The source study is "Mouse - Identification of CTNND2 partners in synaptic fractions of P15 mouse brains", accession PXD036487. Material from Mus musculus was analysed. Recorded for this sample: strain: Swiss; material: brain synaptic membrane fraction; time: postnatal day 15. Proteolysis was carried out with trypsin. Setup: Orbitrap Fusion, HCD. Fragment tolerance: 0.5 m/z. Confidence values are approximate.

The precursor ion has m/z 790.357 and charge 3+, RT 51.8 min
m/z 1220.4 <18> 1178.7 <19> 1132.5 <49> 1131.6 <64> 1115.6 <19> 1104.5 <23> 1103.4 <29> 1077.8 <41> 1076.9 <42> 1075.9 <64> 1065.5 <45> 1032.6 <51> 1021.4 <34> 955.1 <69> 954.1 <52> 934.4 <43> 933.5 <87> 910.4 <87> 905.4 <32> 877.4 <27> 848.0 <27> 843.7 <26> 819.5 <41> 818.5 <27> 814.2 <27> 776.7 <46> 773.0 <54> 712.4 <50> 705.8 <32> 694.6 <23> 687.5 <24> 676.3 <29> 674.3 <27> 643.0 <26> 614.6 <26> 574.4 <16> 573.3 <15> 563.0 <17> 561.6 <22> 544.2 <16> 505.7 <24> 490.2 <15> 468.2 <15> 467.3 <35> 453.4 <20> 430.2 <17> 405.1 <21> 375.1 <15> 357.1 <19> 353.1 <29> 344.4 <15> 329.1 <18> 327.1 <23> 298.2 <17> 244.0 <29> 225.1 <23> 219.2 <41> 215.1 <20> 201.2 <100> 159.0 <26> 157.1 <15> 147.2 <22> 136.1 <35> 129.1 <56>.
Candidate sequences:
#1 SRESLNMDVVKYESGPDGGEEA - 99%
Modifications: none | Elemental formula: C97H153N27O40S | Calculated monoisotopic mass: 2368.0489 Da | Matched intensity: 34%
Identified fragments:
ion	m/z
b8	933.5
b20++	1075.9
b10	1131.6
b9	1032.6
b12++	712.4
b10 13C	1132.5
b13++ or y15++	776.7
b8 13C	934.4
y2	219.2
b8++	467.3
imm(Y)	136.1
b2	244.0
b7 or y9	818.5
y7	674.3
b6	687.5
y4	405.1
b5	573.3
b6++	344.4